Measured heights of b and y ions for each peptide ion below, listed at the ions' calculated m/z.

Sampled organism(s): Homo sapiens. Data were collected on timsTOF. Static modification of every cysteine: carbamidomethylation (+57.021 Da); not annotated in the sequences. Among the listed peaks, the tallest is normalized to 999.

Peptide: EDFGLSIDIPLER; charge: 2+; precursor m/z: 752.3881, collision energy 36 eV
245.077	77	b2
392.145	81	b3
417.246	114	y3
449.167	349	b4
514.298	999	y4
562.251	272	b5
627.382	218	y5
649.283	169	b6
742.409	391	y6
762.367	139	b7
855.493	126	y7
877.394	136	b8
942.525	377	y8
990.478	68	b9
1055.609	99	y9
1112.631	120	y10
1259.699	102	y11
1329.657	64	b12

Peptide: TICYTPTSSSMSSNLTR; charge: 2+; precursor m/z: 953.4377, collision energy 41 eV
375.170	999	b3
538.233	566	b4
639.281	367	b5
808.398	419	y7
895.430	632	y8
1069.494	573	y10
1170.542	485	y11
1267.595	441	y12
1368.642	389	y13
1531.706	507	y14

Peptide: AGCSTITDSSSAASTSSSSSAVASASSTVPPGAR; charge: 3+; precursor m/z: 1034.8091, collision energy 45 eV
497.283	999	y5
590.260	316	b6
596.352	316	y6
691.308	388	b7
697.399	266	y7
942.500	446	y10
1029.532	331	y11
1062.014	560	y24^2+
1199.638	554	y13
1270.675	359	y14

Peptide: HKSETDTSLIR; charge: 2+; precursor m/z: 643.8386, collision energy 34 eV
266.161	305	b2
353.193	42	b3
482.236	46	b4
488.319	86	y4
583.283	115	b5
589.367	131	y5
698.310	204	b6
704.394	171	y6
799.358	44	b7
805.441	97	y7
934.484	163	y8
999.474	65	b9
1021.516	999	y9
1112.558	56	b10
1149.611	72	y10

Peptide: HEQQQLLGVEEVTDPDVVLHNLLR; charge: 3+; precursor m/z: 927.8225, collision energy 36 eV
382.688	735	b6^2+
467.741	741	b8^2+
517.275	206	b9^2+
523.226	670	b4
581.796	535	b10^2+
588.348	999	y10^2+
646.318	651	b11^2+
651.285	445	b5
652.389	509	y5
695.852	844	b12^2+
745.920	612	y13^2+
746.376	522	b13^2+
764.369	297	b6
765.473	258	y6
864.541	335	y7
877.453	297	b7
924.497	644	y16^2+
934.474	316	b8
963.610	509	y8
1033.542	374	b9
1065.539	496	b19^2+
1134.069	554	b20^2+
1162.585	354	b10
1175.690	309	y10
1258.179	921	y22^2+
1290.716	251	y11
1391.764	297	y12
1606.771	445	b14